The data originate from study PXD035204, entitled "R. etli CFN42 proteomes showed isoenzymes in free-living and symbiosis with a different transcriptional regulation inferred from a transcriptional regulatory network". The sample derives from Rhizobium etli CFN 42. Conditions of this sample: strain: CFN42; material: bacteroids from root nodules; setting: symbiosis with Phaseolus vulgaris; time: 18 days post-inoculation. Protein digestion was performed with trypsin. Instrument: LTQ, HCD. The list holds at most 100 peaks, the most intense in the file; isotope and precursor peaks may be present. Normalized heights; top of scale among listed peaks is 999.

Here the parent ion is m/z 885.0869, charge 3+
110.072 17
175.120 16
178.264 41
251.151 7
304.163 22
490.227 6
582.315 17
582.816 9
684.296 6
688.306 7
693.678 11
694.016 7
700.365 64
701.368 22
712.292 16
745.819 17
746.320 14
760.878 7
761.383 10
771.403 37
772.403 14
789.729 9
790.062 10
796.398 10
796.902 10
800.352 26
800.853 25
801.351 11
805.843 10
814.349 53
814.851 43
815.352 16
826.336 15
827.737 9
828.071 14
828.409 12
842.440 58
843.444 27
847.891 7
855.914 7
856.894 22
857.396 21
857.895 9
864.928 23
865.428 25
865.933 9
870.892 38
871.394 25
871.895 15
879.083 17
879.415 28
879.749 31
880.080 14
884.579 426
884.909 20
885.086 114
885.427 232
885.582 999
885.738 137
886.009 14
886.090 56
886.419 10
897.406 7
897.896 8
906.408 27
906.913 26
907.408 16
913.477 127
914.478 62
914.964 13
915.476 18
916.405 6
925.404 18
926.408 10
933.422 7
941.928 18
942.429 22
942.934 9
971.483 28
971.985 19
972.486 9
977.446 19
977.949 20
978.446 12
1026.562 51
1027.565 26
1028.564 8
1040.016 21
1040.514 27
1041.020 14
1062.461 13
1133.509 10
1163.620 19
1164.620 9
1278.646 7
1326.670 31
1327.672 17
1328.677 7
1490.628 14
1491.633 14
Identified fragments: 175.120: y1 +R, 304.163: y2 +E, 490.227: y4 +GE, 700.365: y6 +PI, 771.403: y7 +A, 842.440: y8 +A, 913.477: y9 +A, 1026.562: y10 +L, 1163.620: y11 +H, 582.315: y11^2, 1278.646: y12 +D, 760.878: y15^2 +GNA, 796.398: y16^2 +A, 864.928: y17^2 +H, 971.483: y19^2 +NV, 1040.016: y20^2 +H, 827.737: y24^3, 712.292: b7, 826.336: b8 +N, 925.404: b9 +V, 1062.461: b10 +H, 1133.509: b11 +A, 688.306: b14^2 +GNA, 1490.628: b15 +D, 745.819: b15^2, 814.349: b16^2 +H, 870.892: b17^2 +L, 906.408: b18^2 +A, 941.928: b19^2 +A, 977.446: b20^2 +A, 855.914: y17-H2O^2, 805.843: b16-NH3^2, 897.406: b18-H2O^2, 897.896: b18-NH3^2, 933.422: b19-NH3^2, 684.296: a7, 879.083: parent-H2O^3, 885.086: parent^3, 251.151: int. LH, 110.072: immonium H, 582.816: y11^2+i, 701.368: y6+i, 746.320: b15^2+i, 761.383: y15^2+i, 772.403: y7+i, 796.902: y16^2+i, 814.851: b16^2+i, 815.352: b16^2+2i, 828.071: y24^3+i, 828.409: y24^3+2i, 843.444: y8+i, 865.428: y17^2+i, 865.933: y17^2+2i, 871.394: b17^2+i, 871.895: b17^2+2i, 879.415: parent-H2O^3+i, 879.749: parent-H2O^3+2i, 880.080: parent-H2O^3+3i, 885.427: parent^3+i, 906.913: b18^2+i, 907.408: b18^2+2i, 914.478: y9+i, 915.476: y9+2i, 926.408: b9+i, 942.429: b19^2+i, 942.934: b19^2+2i, 971.985: y19^2+i, 972.486: y19^2+2i, 977.949: b20^2+i, 978.446: b20^2+2i, 1027.565: y10+i, 1028.564: y10+2i, 1040.514: y20^2+i, 1041.020: y20^2+2i, 1164.620: y11+i, 1491.633: b15+i
Call: GDDSSLHNVHAGNADHLAAAPIGEER - 0.99
Formula: C109H169N37O41; Theoretical neutral mass: 2652.2277 Da; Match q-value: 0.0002; Species: Rhizobium etli